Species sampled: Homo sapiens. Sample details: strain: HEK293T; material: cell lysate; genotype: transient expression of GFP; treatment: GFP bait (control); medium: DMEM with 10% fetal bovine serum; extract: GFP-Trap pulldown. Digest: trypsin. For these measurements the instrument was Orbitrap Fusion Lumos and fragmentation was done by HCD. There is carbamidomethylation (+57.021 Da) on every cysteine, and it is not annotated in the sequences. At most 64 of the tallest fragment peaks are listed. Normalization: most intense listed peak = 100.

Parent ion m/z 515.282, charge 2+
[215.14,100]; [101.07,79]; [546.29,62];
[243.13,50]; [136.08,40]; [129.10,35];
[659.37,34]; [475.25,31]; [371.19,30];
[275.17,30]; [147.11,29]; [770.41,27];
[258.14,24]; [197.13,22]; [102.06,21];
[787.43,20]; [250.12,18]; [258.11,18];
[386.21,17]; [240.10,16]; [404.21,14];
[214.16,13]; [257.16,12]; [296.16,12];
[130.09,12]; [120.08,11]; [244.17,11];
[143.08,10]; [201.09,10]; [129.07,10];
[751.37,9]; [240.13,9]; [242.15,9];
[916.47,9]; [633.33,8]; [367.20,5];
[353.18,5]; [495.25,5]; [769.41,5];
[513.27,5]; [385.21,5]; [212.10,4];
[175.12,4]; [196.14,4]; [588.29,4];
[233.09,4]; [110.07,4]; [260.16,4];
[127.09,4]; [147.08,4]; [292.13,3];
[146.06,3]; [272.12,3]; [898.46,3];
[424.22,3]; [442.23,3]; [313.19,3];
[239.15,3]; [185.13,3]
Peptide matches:
1) LEQIAAEQK, firm
Modified residues: none; Molecular formula: C44H76N12O16; Explained intensity: 78%; Backbone bonds with an ion: 8 of 8; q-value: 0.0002; Protein match: RNA-binding protein Raly (RALY, Q9UKM9); Location: 208-216; Protein's organism: Homo sapiens; Measured neutral mass: 1028.549 Da; Order not shown by the fragments: none
Identified fragments: a2 (215.14); imm(Q) (101.07); y5 (546.29); b2 (243.13); y1-H2O (129.10); y6 (659.37); y4 (475.25); b3 (371.19); y2 (275.17); y1 (147.11); y7-NH3 (770.41); y2-NH3 (258.14); imm(E) (102.06); y7 (787.43); EQ internal (258.11); y3-H2O (386.21); EQ-H2O internal (240.10); y3 (404.21); QI-CO internal (214.16); y2-H2O (257.16); y1-NH3 (130.09); AA internal (143.08); AE internal (201.09); QI internal (242.15); y8 (916.47); b3-H2O (353.18); y7-H2O (769.41); y7-H2O^2+ (385.21); AAE internal (272.12); y8-H2O (898.46); EQIA internal (442.23); QIA internal (313.19); IA internal (185.13)